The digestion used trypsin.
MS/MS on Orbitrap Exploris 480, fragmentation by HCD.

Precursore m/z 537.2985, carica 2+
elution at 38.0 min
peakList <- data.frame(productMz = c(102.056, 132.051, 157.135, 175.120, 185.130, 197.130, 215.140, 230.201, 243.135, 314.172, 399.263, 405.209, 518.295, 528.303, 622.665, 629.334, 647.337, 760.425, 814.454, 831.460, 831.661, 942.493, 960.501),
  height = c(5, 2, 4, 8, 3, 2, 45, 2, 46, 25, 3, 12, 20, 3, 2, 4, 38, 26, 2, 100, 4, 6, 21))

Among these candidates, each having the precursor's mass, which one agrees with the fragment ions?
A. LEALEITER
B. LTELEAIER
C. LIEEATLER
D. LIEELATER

Option A. Per candidate, the matched b and y ions number 9 for A, 3 for B, 3 for C and 3 for D.

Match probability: 0.99
Fragment assignments: 102.056: imm E, 157.135: internal AL-CO, 175.120: y1, 185.130: internal AL, 215.140: a2, 243.135: b2, 314.172: b3, 405.209: y3, 518.295: y4, 629.334: y5-H2O, 647.337: y5, 760.425: y6, 831.460: y7, 942.493: y8-H2O, 960.501: y8